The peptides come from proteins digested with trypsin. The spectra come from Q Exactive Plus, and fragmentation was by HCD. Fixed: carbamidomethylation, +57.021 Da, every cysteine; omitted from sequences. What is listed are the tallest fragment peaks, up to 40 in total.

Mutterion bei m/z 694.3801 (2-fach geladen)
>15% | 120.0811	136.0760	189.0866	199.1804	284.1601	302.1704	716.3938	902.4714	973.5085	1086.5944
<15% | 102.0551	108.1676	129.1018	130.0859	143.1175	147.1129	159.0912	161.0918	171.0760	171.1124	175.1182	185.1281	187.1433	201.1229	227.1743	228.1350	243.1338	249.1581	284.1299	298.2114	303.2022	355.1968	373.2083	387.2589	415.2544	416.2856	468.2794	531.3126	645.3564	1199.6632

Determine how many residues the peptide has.
13 amino acid residues.

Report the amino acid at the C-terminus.
K, that is, lysine.

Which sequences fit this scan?
TSLIAWANDLGVK (prob. 99%)

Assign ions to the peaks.
y1-H2O 129.1018, y1-NH3 130.0859, int LG-CO 143.1175, y1 147.1129, Imm-W 159.0912, a2 161.0918, b2-H2O 171.0760, int LG 171.1124, int IA 185.1281, b2 189.0866, int LI-CO 199.1804, int SL 201.1229, int LI 227.1743, b3-H2O 284.1601, int LIA 298.2114, b3 302.1704, y3 303.2022, a4 387.2589, b4 415.2544, y4 416.2856, b5-H2O 468.2794, y5 531.3126, y6 645.3564, y7 716.3938, y8 902.4714, y9 973.5085, y10 1086.5944